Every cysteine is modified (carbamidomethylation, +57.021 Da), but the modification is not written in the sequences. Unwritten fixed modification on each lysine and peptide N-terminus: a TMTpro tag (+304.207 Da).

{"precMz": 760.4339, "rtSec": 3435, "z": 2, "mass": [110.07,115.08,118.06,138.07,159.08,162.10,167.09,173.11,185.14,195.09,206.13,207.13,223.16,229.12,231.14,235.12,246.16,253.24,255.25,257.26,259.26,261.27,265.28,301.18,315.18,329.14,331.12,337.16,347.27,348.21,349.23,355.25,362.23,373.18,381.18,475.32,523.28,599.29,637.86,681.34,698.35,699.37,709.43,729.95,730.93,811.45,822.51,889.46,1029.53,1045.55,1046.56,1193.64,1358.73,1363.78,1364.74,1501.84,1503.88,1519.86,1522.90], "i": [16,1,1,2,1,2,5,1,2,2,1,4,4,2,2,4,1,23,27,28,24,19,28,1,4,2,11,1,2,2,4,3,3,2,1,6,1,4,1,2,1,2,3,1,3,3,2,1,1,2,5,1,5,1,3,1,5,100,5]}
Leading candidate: GIPHLVTHDAR, fairly confident
Modified residues: only the fixed ones
Formula: C61[13C]7H111N19[15N]2O18
Theoretical neutral mass: 1518.8592 Da
Share of listed intensity explained: 37%
Backbone bonds with an ion: 6 of 10
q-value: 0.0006
Measured neutral mass: 1518.853 Da
Matched peaks: 110.07 -> imm. H | 229.12 -> y2-NH3+ | 246.16 -> y2+ | 362.23 -> b1+ | 475.32 -> b2+ | 523.28 -> y9++ | 599.29 -> y5+ | 637.86 -> b9++ | 681.34 -> y6-NH3+ | 698.35 -> y6+ | 709.43 -> b4+ | 811.45 -> y7+ | 822.51 -> b5+ | 1045.55 -> y9+ | 1519.86 -> precursor+

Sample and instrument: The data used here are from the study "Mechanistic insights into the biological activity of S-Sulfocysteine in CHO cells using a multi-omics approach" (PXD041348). Sampled organism(s): Cricetulus griseus. Sample conditions: run type: fraction series; strain: CHO-K1 GS; material: cells; extract: tryptic peptides, high pH reversed-phase fraction; fraction: fraction 3. Proteolytic enzyme: trypsin. The experiment used timsTOF Pro as its mass spectrometer.